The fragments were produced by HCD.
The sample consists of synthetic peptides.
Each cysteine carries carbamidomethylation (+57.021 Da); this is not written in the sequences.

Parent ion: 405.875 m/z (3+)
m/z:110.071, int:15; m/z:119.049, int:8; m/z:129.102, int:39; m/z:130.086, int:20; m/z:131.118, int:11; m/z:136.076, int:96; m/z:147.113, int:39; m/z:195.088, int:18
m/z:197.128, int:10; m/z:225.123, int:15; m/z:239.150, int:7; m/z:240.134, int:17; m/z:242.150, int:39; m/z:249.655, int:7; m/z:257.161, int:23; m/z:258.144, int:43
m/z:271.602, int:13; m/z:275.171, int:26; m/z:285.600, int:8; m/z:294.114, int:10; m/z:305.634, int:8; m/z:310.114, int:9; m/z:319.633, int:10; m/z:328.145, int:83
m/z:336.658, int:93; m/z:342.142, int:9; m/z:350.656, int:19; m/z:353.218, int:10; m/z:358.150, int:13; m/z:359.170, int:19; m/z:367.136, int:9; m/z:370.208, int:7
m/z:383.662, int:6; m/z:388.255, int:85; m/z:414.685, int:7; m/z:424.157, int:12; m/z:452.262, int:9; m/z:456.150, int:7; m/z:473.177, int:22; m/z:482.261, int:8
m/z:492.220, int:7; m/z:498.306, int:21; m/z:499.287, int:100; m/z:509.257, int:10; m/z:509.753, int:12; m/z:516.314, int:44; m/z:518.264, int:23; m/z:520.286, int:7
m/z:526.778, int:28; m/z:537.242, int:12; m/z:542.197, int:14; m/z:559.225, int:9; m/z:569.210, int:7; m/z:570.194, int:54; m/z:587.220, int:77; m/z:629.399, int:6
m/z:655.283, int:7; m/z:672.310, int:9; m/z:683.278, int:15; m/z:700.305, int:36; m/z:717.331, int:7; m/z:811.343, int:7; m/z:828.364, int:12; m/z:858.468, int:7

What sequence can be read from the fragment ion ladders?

The uncharged mass of the precursor at m/z 405.875 (3+) is 1214.603 Da.

y ladder (C-terminus first), start = water + proton (19.018):
y1 147.113: +128.095 = K
y2 275.171: +128.058 = Q
y3 388.255: +113.084 = L/I
y4 516.314: +128.059 = Q
y5 629.399: +113.085 = L/I
y7 858.468: +229.069 = a gap that may be D + N (this step gives no order)
Taking the last y ion from MH+ leaves 357.14 = residues not identified by this step

In the b series, reading runs from the N-terminus and begins at a proton (1.007):
b ion 358.150: +357.143 = residues not identified by this step
b ion 473.177: +115.027 = D
b ion 587.220: +114.043 = N
b ion 700.305: +113.085 = L/I
b ion 828.364: +128.059 = Q
From the end of the b ladder to the whole peptide (MH+, less water): 369.24 = residues not identified by this step

Partial sequence: <gap 357.143>DNLQLQK. L = Leu or Ile.

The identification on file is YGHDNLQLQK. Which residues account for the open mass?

YGH weighs 357.144, for the gap of 357.143.
The peptide's calculated mass is 1214.604 Da.

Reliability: confident
Explained peaks: 110.071 (H immonium), 129.102 (y1-H2O), 130.086 (y1-NH3), 136.076 (Y immonium), 147.113 (y1), 195.088 (internal GH), 242.150 (internal LQ), 257.161 (y2-H2O), 258.144 (y2-NH3), 275.171 (y2), 285.600 (b5-NH3²⁺), 294.114 (b5²⁺), 310.114 (internal GHD), 342.142 (b6-NH3²⁺), 350.656 (b6²⁺), 358.150 (b3), 367.136 (internal HDN), 370.208 (internal QLQ), 388.255 (y3), 414.685 (b7²⁺), 424.157 (internal GHDN), 473.177 (b4), 498.306 (y4-H2O), 499.287 (y4-NH3), 516.314 (y4), 518.264 (y9-NH3²⁺), 526.778 (y9²⁺), 559.225 (a5), 569.210 (b5-H2O), 570.194 (b5-NH3), 587.220 (b5), 629.399 (y5), 672.310 (a6), 683.278 (b6-NH3), 700.305 (b6), 811.343 (b7-NH3), 828.364 (b7), 858.468 (y7)